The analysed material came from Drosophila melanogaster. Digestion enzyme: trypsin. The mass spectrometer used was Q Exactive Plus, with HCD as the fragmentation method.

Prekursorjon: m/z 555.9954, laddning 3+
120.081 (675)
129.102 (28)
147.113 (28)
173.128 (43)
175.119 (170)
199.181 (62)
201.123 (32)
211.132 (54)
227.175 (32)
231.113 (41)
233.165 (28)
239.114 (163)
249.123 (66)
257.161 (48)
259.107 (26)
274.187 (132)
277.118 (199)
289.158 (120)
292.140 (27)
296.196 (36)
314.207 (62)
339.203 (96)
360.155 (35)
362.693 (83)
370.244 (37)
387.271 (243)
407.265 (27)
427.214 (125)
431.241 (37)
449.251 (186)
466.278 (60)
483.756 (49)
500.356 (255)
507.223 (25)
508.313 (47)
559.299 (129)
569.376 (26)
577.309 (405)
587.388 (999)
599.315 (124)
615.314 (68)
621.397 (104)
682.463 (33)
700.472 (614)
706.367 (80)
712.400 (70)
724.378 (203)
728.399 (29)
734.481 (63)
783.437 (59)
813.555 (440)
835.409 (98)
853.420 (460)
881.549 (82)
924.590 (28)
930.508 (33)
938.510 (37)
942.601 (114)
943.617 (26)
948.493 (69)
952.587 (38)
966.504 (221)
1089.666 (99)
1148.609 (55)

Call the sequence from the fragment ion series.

The precursor m/z of 555.9954 at charge 3+ translates to a neutral mass of 1664.964 Da.

y ions, from the C-terminus, starting at water plus a proton (19.018):
y1 175.119: +156.101 = R
y2 274.187: +99.068 = V
y3 387.271: +113.084 = L/I
y4 500.356: +113.085 = L/I
y5 587.388: +87.032 = S
y6 700.472: +113.084 = L/I
y7 813.555: +113.083 = L/I
y8 942.601: +129.046 = E
y9 1089.666: +147.065 = F
Step from the final y ion to the whole peptide (MH+): 576.31 = unidentified residues

Start at 1.007 (a proton) and follow the b series from the N-terminus:
b2 239.114: +238.107 = a gap (could be H + T, in either order)
b4 449.251: +210.137 = a gap (could be L/I + P, in either order)
b5 577.309: +128.058 = Q
b6 724.378: +147.069 = F
b7 853.420: +129.042 = E
b8 966.504: +113.084 = L/I

Partial sequence: [238.107][210.137]QFELLSLLVR. Mass does not tell L from I, so L stands for either.

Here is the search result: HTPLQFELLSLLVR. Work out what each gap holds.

- HT: calculated 238.107, observed 238.107
- PL: calculated 210.137, observed 210.137
The peptide's calculated mass is 1664.961 Da.

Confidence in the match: confident
What each peak is:
| m/z | ion |
|---|---|
| 175.119 | y1 |
| 274.187 | y2 |
| 387.271 | y3 |
| 500.356 | y4 |
| 587.388 | y5 |
| 700.472 | y6 |
| 813.555 | y7 |
| 942.601 | y8 |
| 1089.666 | y9 |
| 239.114 | b2 |
| 449.251 | b4 |
| 577.309 | b5 |
| 289.158 | b5²⁺ |
| 724.378 | b6 |
| 362.693 | b6²⁺ |
| 853.420 | b7 |
| 427.214 | b7²⁺ |
| 966.504 | b8 |
| 483.756 | b8²⁺ |
| 257.161 | y2-NH3 |
| 370.244 | y3-NH3 |
| 569.376 | y5-H2O |
| 682.463 | y6-H2O |
| 924.590 | y8-H2O |
| 431.241 | b4-H2O |
| 559.299 | b5-H2O |
| 706.367 | b6-H2O |
| 835.409 | b7-H2O |
| 948.493 | b8-H2O |
| 1148.609 | b10-H2O |
| 938.510 | a8 |
| 173.128 | internal LS-CO |
| 199.181 | internal LL-CO |
| 201.123 | internal LS |
| 227.175 | internal LL |
| 249.123 | internal FE-CO |
| 259.107 | internal FE-H2O |
| 277.118 | internal FE |
| 296.196 | internal LLS-H2O |
| 314.207 | internal LLS |
| 339.203 | internal PLQ |
| 615.314 | internal PLQFE |
| 728.399 | internal PLQFEL |
| 120.081 | Imm-F |